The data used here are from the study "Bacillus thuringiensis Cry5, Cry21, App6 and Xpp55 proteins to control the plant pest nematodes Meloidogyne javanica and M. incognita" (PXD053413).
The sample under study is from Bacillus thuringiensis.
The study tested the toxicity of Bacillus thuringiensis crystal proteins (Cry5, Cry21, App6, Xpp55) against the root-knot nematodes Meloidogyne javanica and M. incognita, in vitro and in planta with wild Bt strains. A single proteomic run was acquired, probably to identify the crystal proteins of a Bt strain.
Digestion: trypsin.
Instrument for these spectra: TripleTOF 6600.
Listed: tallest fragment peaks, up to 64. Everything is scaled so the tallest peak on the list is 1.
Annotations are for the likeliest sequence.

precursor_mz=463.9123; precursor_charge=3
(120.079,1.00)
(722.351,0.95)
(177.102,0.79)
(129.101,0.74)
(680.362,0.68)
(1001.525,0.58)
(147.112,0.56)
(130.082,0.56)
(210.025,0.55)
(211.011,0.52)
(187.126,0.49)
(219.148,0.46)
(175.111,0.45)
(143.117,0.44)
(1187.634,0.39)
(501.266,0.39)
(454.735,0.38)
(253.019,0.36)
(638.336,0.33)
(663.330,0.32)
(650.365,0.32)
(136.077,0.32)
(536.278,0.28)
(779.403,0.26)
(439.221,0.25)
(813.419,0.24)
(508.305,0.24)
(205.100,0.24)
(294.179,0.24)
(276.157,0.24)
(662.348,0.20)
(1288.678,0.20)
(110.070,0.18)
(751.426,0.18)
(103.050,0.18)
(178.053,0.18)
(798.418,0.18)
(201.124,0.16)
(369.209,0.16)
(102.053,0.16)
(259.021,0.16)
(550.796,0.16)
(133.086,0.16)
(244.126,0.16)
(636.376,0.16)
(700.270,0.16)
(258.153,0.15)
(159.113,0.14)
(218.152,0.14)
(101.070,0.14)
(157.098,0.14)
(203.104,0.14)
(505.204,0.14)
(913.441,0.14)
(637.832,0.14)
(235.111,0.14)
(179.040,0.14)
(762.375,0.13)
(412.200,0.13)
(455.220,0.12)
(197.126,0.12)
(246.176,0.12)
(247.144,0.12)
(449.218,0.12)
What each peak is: 147.112 y1 +K, 508.305 y4 +FIT, 751.426 y6 +DK, 1001.525 y8 +SY, 501.266 y8(2+), 550.796 y9(2+) +V, 1187.634 y10 +S, 1288.678 y11 +T, 203.104 b2 +TT, 129.101 y1-18, 175.111 a2, 120.079 imm(F), 136.077 imm(Y)
Putative peptide: TTSVSYDKFITK 0.99
Modifications: none
Formula: C63H100N14O21
Calculated mass: 1388.7187 Da
Share of listed intensity explained: 29%
Bonds covered: 7 of 11
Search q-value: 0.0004
Source protein: ATP-dependent zinc metalloprotease FtsH (ftsH, A0A9X7FUZ5)
Protein positions: 32-43
Protein's organism: Bacillus thuringiensis
Order taken from the database: S5-Y6, D7-K8, F9-T11